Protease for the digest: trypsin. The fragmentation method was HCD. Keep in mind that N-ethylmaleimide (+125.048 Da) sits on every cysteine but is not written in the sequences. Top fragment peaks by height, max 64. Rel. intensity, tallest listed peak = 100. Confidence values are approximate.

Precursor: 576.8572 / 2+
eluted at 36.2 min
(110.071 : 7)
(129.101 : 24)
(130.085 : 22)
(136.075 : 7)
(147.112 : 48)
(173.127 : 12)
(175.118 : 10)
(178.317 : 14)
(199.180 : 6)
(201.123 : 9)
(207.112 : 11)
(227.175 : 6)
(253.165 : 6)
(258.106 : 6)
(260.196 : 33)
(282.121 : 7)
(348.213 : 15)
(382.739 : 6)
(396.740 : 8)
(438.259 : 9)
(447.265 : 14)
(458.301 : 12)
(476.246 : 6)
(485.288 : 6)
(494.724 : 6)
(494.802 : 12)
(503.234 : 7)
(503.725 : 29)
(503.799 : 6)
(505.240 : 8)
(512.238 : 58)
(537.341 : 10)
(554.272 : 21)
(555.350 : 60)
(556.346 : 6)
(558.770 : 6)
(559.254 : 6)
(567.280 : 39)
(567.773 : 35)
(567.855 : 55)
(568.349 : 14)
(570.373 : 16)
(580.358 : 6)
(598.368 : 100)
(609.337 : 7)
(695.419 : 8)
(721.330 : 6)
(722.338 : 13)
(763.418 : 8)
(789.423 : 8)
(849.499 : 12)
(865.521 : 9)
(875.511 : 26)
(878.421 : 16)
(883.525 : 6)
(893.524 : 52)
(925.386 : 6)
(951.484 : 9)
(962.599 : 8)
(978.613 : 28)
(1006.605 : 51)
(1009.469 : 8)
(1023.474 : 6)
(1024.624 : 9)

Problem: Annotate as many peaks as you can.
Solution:
  147.11 y1 +K
  260.20 y2 +L
  458.30 y4 +PT
  555.35 y5 +P
  883.53 y8 +QSL
  485.29 b4
  598.37 b5 +L
  695.42 b6 +P
  348.21 b6++
  396.74 b7++ +P
  893.52 b8 +T
  447.27 b8++
  1006.61 b9 +L
  503.80 b9++
  129.10 y1-H2O
  130.09 y1-NH3
  537.34 y5-H2O
  865.52 y8-H2O
  253.17 b2-NH3
  580.36 b5-H2O
  875.51 b8-H2O
  438.26 b8-H2O++
  494.80 b9-H2O++
  570.37 a5
  978.61 a9
  567.86 precursor-H2O++
  568.35 precursor-NH3++
  173.13 internal SL-CO
  201.12 internal SL

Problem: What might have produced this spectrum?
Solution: LRQSLPPTLK (99%)

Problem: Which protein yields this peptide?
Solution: Ribosomal protein L38e (Rt10032_c12g4798, A0A511KK78, Rhodotorula toruloides), residues 75 to 84; it is shared, with other genes numbering 2.

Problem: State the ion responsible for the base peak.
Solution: m/z 598.368 is labelled b5, which refers to the first 5 residues (LRQSL), charge 1+.

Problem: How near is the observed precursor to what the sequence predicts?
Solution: Taking 576.8586 as the calculated m/z, the error equals -2.4 ppm.